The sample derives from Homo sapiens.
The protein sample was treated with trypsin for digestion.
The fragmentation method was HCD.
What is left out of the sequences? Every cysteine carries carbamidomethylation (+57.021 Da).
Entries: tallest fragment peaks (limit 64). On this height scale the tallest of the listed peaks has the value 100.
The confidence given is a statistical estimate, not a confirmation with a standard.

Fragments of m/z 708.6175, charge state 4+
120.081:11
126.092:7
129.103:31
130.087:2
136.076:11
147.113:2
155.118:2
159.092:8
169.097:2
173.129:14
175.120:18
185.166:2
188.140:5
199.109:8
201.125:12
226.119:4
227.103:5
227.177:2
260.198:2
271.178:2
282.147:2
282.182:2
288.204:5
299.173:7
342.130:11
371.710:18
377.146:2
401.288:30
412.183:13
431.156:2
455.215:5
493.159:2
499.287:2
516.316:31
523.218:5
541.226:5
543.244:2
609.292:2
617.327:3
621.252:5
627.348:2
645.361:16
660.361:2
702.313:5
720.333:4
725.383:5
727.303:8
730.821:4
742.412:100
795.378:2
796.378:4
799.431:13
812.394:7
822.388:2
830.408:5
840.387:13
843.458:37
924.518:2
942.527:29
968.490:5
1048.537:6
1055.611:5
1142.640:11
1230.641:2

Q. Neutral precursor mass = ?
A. Taking the proton mass 1.00728 off the m/z and then multiplying by 4 gives 2830.441 Da.

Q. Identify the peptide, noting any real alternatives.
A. [+42.0106]-KQDEWIKFDDDKVSIVTPEDILR
ID confidence: 99%

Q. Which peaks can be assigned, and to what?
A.
immonium F 120.081
immonium W 159.092
internal SI-CO 173.129
y1 175.120
internal TP 199.109
internal SI 201.125
internal PE 227.103
internal IL 227.177
a2 271.178
b2-NH3 282.147
y2 288.204
b2 299.173
internal PED 342.130
y6²⁺ 371.710
y3 401.288
internal DEW 431.156
internal PEDI 455.215
internal FDDD 493.159
y4-NH3 499.287
y4 516.316
b4 543.244
y5-H2O 627.348
y5 645.361
y6-NH3 725.383
y6 742.412
y7 843.458
y8-H2O 924.518
y8 942.527
y9 1055.611
y10 1142.640